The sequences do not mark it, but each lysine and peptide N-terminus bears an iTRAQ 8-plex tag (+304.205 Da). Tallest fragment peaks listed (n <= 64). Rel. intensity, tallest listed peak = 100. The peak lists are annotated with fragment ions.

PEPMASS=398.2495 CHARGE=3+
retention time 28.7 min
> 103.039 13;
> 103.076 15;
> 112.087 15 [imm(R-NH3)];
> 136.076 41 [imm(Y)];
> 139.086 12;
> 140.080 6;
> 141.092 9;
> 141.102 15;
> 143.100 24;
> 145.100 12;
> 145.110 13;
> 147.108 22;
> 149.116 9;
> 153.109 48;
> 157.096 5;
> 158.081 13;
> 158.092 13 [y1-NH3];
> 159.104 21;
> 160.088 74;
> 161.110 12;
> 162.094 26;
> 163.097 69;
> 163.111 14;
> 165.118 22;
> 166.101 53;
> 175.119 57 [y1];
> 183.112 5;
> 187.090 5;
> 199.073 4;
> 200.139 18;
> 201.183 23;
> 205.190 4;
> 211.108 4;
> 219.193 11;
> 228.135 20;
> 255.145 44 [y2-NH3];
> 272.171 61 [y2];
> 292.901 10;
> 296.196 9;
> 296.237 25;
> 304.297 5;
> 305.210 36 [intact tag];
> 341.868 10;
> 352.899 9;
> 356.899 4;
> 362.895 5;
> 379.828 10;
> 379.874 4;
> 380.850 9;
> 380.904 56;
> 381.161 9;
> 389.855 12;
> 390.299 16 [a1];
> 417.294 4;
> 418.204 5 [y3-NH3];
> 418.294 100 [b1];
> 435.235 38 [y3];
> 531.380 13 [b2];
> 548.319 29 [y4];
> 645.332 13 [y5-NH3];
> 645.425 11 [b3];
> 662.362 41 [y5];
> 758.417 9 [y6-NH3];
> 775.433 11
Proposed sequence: ILNLYPR
Confidence in the match: firm
Other possibilities: none close
Molecular formula: C49[13C]7H93N14[15N]O13
Calculated mass: 1191.7282 Da
Precursor error: -1.3 ppm
Backbone bonds with an ion: 6 of 6
Protein match: Dihydropyrimidinase like 3 (A0A3Q1GHY4)
Protein positions: 391-397
Taxon: Acanthochromis polyacanthus
Measured neutral mass: 1191.727 Da
Residues whose order the peaks leave open: none

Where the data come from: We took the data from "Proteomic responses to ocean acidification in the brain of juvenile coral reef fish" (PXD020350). Source organism: Acanthochromis polyacanthus. Recorded for this sample: material: whole brain; time: juvenile, 5 weeks old; extract: protein, tryptic peptides, SCX fractionated; mixed channels: control and elevated CO2 (short-term, long-term, inter-generational) for sensitive and tolerant parental phenotypes. Digestion protease: trypsin. The spectra were recorded on Q Exactive HF.